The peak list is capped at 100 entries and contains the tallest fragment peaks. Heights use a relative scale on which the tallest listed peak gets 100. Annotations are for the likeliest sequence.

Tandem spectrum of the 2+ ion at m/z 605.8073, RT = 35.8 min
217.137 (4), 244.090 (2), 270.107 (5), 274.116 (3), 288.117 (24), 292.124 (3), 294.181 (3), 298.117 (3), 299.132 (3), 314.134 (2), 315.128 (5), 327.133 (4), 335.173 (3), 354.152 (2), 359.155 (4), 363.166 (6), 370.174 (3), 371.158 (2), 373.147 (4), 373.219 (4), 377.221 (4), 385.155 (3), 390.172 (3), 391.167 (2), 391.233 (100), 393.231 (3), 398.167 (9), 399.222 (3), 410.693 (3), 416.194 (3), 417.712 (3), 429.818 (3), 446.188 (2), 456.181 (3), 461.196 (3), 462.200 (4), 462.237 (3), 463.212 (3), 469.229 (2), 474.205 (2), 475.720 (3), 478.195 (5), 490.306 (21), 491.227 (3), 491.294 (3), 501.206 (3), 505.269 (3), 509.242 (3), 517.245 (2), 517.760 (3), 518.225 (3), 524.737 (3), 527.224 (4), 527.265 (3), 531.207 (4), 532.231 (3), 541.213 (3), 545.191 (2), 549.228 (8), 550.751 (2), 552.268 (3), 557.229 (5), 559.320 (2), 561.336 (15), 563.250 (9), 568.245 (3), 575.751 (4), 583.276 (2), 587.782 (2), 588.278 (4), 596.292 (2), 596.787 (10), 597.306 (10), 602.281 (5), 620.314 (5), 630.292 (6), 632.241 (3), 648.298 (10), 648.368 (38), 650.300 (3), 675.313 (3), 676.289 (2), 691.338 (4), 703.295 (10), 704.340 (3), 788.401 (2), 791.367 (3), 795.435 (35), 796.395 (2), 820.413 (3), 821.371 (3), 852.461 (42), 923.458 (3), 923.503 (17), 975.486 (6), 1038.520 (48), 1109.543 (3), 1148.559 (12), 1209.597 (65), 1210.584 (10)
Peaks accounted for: 294.18: y2+; 391.23: y3+; 490.31: y4+; 561.34: y5+; 648.37: y6+; 795.44: y7+; 852.46: y8+; 923.50: y9+; 1038.52: y10+; 1109.54: y11+; 288.12: b3+; 359.16: b4+; 563.25: b6+; 270.11: b3-H2O+; 398.17: b5-H2O+; 703.30: b8-H2O+; 244.09: int DAG; 315.13: int ADAG; 363.17: int AGFS
Match: TADAGFSAVPFK (confident, 99%)
Formula: C56H83N13O17
Calculated mass: 1209.6030 Da
Mass error: -2.4 ppm
Bond coverage: 10 of 11
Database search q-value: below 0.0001
From protein: YjgP/YjgQ family membrane permease (CCNA_01761, A0A0H3C7C4)
Residues: 267-278
Protein's organism: Caulobacter vibrioides
Neutral mass: 1209.600 Da

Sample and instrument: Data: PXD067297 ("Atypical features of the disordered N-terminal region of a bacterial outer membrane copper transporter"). The sample originates from Caulobacter vibrioides NA1000. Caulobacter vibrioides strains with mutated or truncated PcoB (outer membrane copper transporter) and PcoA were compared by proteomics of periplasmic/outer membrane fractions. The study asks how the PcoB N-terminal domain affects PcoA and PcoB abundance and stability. Experimental condition: strain: NA1000; medium: PYE. The digest was prepared with trypsin. Spectra were acquired on timsTOF Pro.